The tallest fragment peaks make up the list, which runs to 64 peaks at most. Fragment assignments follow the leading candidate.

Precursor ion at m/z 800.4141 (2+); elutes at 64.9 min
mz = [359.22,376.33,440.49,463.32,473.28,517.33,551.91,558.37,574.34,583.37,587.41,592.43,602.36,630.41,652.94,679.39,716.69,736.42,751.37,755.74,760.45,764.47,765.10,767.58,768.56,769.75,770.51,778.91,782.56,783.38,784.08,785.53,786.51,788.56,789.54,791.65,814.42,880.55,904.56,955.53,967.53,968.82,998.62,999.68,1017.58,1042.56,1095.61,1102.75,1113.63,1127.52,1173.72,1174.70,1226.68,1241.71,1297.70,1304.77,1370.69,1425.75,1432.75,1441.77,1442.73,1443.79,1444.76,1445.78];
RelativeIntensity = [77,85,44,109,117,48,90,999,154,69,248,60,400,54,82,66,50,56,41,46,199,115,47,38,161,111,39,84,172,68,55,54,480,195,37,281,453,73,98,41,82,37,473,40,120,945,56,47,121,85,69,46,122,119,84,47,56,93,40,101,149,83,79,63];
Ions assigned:
- y5, 558.37
- y7, 786.51
- y9, 998.62
- y10, 1127.52
- y11, 1241.71
- b1, 359.22
- b2, 473.28
- b3, 602.36
- b5, 814.42
- b7, 1042.56
- b8, 1113.63
- b9, 1226.68
- b10, 1297.70
- b11, 1425.75
- y7-H2O, 768.56
- b8-H2O, 1095.61
- a3, 574.34
- precursor-H2O 2+, 791.65
- y9 isotope, 999.68
Proposed peptide: (tmt)-ENEPDLDALAQR
ID confidence: high, 99%
Modified residues: a TMT 6/10/11-plex tag on the N-terminus; Molecular formula: C64[13C]4H111N18[15N]O25; Theoretical neutral mass: 1598.8103 Da; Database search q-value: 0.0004; Protein's organism: Homo sapiens; Precursor neutral mass: 1598.814 Da

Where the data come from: organism=Homo sapiens. The sample: run type: fraction series; strain: Jurkat; material: cells; health: T-cell acute lymphoblastic leukemia cell line; time: 4 hours; tmt channels: vehicle (DMSO) x3, ALV1 1 µM, ALV2 1 µM; fraction: 23. Protease for the digest: trypsin. Data were collected with CID fragmentation on Orbitrap Fusion Lumos. Fragments were measured at unit resolution, so match them within 0.5 m/z.